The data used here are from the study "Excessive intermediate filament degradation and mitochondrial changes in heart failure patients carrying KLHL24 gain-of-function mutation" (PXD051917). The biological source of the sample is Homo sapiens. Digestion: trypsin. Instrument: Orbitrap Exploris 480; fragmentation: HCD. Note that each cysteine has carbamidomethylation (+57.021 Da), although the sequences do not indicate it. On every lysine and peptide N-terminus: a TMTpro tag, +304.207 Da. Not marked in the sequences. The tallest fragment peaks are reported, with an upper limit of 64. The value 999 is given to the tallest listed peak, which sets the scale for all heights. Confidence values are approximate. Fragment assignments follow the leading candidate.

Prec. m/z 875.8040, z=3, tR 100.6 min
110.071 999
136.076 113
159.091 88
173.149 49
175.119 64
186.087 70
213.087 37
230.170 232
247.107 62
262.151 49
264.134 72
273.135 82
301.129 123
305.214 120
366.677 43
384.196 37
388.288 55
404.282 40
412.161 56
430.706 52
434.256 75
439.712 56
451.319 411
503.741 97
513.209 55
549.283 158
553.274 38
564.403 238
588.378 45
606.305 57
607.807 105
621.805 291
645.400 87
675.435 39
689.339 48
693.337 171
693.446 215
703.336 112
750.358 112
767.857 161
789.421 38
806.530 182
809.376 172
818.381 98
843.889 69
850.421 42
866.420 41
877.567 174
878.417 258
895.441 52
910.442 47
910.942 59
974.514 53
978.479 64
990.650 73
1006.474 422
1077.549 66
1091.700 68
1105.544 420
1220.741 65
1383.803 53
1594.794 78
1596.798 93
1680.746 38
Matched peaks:
- 110.071: imm H
- 136.076: imm Y
- 186.087: internal GQ
- 273.135: internal HY-CO
- 301.129: internal HY
- 305.214: cleaved tag
- 434.256: b1
- 451.319: y1
- 549.283: b2
- 564.403: y2
- 606.305: b3
- 621.805: b9++
- 675.435: y3-H2O
- 693.337: b4
- 693.446: y3
- 703.336: b10++
- 750.358: b5
- 767.857: b11++
- 806.530: y4
- 809.376: b12-H2O++
- 818.381: b12++
- 850.421: a6
- 877.567: y5
- 878.417: b6
- 910.442: b14++
- 910.942: b14++ isotope
- 978.479: a7
- 990.650: y6
- 1006.474: b7
- 1077.549: a8
- 1091.700: y7
- 1105.544: b8
- 1220.741: y8
- 1383.803: y9
Candidate sequences:
1. EDGSGQQVHYETLALELK - 99%
Formula: C103[13C]14H187N25[15N]4O38 | Precursor mass error: -1.6 ppm | Bonds covered: 17 of 17 | Source protein: Nesprin-2 (SYNE2, Q8WXH0) | Protein's organism: Homo sapiens | Order taken from the database: none